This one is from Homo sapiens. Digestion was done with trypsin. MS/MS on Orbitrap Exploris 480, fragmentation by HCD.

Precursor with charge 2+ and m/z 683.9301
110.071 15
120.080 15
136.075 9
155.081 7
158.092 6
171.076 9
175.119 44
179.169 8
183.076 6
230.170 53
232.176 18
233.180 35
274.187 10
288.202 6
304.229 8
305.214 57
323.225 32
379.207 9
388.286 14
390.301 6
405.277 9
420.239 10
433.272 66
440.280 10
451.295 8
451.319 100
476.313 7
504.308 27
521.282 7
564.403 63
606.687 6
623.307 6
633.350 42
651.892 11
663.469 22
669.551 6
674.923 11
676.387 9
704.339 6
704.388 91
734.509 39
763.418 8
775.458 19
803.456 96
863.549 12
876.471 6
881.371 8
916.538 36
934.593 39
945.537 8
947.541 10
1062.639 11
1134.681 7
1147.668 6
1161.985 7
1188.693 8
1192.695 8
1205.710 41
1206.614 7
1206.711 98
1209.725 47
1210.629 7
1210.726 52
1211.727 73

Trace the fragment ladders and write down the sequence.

From precursor m/z 683.9301 and charge 2+, the neutral mass comes to 1365.846 Da.

Beginning at water plus a proton (19.018), read the y ions from the C-terminus:
y1 451.319: +432.301 = K(+304.21)
y2 564.403: +113.084 = L/I
y3 663.469: +99.066 = V
y4 734.509: +71.040 = A
y5 863.549: +129.040 = E
y6 934.593: +71.044 = A
What is left from the last y ion to MH+: 432.26 = Q with the terminal +304.21

The b ions, taken from the N-terminus, build up from a proton (1.007):
b1 433.272: +432.265 = Q with the terminal +304.21
b2 504.308: +71.036 = A
b3 633.350: +129.042 = E
b4 704.388: +71.038 = A
b5 803.456: +99.068 = V
b6 916.538: +113.082 = L/I
From the final b ion to the full peptide (MH+, water subtracted): 432.30 = K(+304.21)

The matched sequence, (+304.21)-QAEAVLK(+304.21), has a theoretical mass of 1365.848 Da. The mass differences alone cannot distinguish L from I.

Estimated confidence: firm
Fragment ions: y_1 = 451.319, y_2 = 564.403, y_3 = 663.469, y_4 = 734.509, y_5 = 863.549, y_6 = 934.593, b_1 = 433.272, b_2 = 504.308, b_3 = 633.350, b_4 = 704.388, b_5 = 803.456, b_6 = 916.538, a_1 = 405.277, a_2 = 476.313, a_5 = 775.458, precursor-18^2+ = 674.923, whole tag = 305.214